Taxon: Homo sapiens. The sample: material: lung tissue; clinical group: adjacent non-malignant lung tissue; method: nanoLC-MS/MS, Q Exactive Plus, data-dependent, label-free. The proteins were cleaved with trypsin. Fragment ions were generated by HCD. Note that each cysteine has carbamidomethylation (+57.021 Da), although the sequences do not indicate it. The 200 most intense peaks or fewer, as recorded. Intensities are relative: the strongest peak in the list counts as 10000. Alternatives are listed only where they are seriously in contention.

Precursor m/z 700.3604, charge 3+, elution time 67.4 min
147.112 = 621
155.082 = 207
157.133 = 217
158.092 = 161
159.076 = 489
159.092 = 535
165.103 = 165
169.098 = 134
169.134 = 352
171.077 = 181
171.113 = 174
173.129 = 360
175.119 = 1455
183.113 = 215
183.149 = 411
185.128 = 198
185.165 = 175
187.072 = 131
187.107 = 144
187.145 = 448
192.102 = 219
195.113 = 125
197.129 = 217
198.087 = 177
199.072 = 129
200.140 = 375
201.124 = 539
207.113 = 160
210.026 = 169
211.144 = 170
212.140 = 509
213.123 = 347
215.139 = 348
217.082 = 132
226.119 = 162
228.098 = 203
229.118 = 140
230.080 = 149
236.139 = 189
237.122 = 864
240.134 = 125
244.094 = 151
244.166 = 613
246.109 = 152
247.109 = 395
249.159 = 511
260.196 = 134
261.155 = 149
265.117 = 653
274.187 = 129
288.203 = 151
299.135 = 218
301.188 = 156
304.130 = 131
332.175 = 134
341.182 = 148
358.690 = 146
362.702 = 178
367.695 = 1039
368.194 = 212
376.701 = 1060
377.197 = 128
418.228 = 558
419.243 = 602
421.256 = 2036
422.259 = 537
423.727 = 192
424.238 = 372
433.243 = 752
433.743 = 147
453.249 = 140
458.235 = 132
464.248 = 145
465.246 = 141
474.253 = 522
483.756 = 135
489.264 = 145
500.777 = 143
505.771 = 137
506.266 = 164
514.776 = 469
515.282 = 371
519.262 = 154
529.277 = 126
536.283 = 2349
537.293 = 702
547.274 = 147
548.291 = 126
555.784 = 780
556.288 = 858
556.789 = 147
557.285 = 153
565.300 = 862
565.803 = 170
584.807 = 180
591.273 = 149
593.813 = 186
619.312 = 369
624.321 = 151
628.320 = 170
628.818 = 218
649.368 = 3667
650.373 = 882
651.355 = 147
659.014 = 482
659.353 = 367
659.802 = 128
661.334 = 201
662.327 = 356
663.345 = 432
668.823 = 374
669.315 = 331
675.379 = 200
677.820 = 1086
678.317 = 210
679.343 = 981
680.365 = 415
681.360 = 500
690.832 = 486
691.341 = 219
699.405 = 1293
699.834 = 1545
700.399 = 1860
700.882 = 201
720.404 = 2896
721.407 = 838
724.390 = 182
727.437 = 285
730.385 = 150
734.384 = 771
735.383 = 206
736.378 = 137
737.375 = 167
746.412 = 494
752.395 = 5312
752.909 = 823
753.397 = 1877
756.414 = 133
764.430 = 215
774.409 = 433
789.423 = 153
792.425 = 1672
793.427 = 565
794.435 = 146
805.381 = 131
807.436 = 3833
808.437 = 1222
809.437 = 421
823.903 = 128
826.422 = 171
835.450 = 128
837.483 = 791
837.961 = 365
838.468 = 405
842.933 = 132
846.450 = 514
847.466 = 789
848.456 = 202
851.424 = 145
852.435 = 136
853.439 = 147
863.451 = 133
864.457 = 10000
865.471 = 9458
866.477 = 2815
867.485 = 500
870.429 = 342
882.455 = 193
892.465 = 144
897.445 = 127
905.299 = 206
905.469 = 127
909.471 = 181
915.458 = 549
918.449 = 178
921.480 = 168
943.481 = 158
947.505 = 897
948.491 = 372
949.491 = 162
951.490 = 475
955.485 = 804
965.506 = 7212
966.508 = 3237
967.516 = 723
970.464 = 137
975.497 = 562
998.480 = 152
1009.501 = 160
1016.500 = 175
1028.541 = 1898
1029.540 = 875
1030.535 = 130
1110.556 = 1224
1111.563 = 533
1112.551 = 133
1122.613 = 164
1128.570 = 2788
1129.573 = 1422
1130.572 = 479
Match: (ac)-M(ox)KPLDGSALYTGSALDFVR
Conf.: high
Modified residues: acetylation on the N-terminus and oxidation on M1 | Calculated monoisotopic mass: 2098.0405 Da | Cleavages seen: 11 of 18 | Taxon: Homo sapiens | Neutral mass: 2098.059 Da | Residues whose order the peaks leave open: M1-P3, L4-L9
Interpreted peaks: y1 175.119, y2 274.187, y3 421.256, y4 536.283, y5 649.368, y6 720.404, y7 807.436, y8 864.457, y9 965.506, y10 1128.570, y16²⁺ 842.933, y1-NH3 158.092, y4-NH3 519.262, y7-H2O 789.423, y8-H2O 846.450, y8-H2O²⁺ 423.727, y9-H2O²⁺ 474.253, y10-H2O 1110.556, y10-H2O²⁺ 555.784, y17-H2O²⁺ 882.455, int. AL-CO 157.133, int. SA 159.076, int. PL-CO 183.149, int. AL 185.128, int. LD-CO 201.124, int. PL 211.144, int. TGS-H2O 228.098, int. LD 229.118, int. YT-CO 237.122, int. TGS 246.109, int. YT-H2O 247.109, int. YT 265.117, y3 iso1 422.259, y10-H2O²⁺ iso1 556.288, y10-H2O²⁺ iso2 556.789, y10-H2O²⁺ iso3 557.285, y5 iso1 650.373, y6 iso1 721.407, y7 iso1 808.437, y7 iso2 809.437, y9 iso1 966.508, y9 iso2 967.516, y10-H2O iso1 1111.563, y10 iso1 1129.573, y10 iso2 1130.572